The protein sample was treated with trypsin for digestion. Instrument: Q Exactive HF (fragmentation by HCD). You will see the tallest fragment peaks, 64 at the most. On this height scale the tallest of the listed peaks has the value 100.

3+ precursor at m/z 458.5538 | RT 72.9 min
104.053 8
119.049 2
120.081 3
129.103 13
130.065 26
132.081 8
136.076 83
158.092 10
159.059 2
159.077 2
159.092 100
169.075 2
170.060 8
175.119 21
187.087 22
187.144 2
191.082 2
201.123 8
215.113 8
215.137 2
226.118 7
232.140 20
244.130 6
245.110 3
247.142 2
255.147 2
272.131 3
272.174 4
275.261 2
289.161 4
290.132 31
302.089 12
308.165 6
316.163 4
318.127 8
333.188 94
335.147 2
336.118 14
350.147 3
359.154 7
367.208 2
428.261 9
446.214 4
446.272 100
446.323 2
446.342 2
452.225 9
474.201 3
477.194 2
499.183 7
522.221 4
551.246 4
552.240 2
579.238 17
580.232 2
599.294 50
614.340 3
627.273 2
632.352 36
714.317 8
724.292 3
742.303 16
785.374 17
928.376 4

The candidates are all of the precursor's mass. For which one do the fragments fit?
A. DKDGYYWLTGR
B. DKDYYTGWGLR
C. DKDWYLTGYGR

A fits best. Compare the matched b and y ions: 10 for A, 4 for B and 5 for C.

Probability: 0.98
Fragment ions: 175.119 is y1 | 232.140 is y2 | 333.188 is y3 | 446.272 is y4 | 632.352 is y5 | 244.130 is b2 | 359.154 is b3 | 579.238 is b5 | 742.303 is b6 | 928.376 is b7 | 158.092 is y1-NH3 | 215.113 is y2-NH3 | 316.163 is y3-NH3 | 428.261 is y4-H2O | 614.340 is y5-H2O | 308.165 is y5-NH3²⁺ | 226.118 is b2-H2O | 724.292 is b6-H2O | 551.246 is a5 | 159.077 is TG internal | 187.144 is LT-CO internal | 215.137 is LT internal | 336.118 is DGY internal | 350.147 is YW internal | 499.183 is DGYY internal | 136.076 is imm. Y | 159.092 is imm. W